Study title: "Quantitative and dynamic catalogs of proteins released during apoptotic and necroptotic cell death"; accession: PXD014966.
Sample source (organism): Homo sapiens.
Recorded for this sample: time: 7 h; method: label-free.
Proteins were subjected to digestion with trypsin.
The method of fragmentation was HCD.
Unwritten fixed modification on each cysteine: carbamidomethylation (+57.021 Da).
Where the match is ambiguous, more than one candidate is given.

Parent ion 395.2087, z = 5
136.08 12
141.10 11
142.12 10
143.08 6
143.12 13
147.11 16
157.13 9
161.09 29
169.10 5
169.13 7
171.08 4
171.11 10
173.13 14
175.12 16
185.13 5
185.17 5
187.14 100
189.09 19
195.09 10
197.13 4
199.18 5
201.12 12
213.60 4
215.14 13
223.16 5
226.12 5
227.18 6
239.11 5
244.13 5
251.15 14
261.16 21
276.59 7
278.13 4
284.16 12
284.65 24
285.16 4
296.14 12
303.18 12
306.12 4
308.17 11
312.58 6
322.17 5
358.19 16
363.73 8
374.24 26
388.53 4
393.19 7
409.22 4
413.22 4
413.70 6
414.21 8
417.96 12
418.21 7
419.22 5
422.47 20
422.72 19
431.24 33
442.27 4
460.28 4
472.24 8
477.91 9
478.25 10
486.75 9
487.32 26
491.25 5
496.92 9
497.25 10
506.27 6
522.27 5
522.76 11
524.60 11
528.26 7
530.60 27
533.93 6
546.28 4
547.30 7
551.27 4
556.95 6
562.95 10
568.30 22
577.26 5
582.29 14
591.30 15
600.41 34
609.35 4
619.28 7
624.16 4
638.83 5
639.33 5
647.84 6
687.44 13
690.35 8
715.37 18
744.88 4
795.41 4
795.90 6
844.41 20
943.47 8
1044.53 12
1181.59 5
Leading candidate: TIAPTGHLHTVEFHQQR
Match confidence: near certain
Calculated monoisotopic mass: 1971.0075 Da | Precursor mass error: -0.2 ppm | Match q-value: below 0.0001 | Protein: tRNA (adenine(58)-N(1))-methyltransferase catalytic subunit TRMT61A (TRMT61A, Q96FX7) | Position in protein: 124-140
Annotation: 175.12 = y1, 303.18 = y2, 431.24 = y3, 568.30 = y4, 284.65 = y4²⁺, 715.37 = y5, 358.19 = y5²⁺, 844.41 = y6, 943.47 = y7, 472.24 = y7²⁺, 1044.53 = y8, 522.76 = y8²⁺, 1181.59 = y9, 591.30 = y9²⁺, 647.84 = y10²⁺, 477.91 = y11³⁺, 744.88 = y12²⁺, 496.92 = y12³⁺, 795.41 = y13²⁺, 530.60 = y13³⁺, 562.95 = y14³⁺, 215.14 = b2, 413.22 = y3-H2O, 414.21 = y3-NH3, 551.27 = y4-NH3, 413.70 = y6-H2O²⁺, 582.29 = y9-H2O²⁺, 638.83 = y10-H2O²⁺, 639.33 = y10-NH3²⁺, 197.13 = b2-H2O, 506.27 = b10-H2O²⁺, 187.14 = a2, 141.10 = int AP-CO, 157.13 = int IA-CO, 169.10 = int AP, 173.13 = int TV-CO, 185.13 = int IA, 195.09 = int GH, 201.12 = int TV, 223.16 = int HL-CO, 239.11 = int HT, 251.15 = int HL, 278.13 = int TGH-H2O, 296.14 = int TGH, 308.17 = int GHL, 393.19 = int PTGH, 409.22 = int TGHL, 478.25 = y11³⁺ M+1, 497.25 = y12³⁺ M+1, 795.90 = y13²⁺ M+1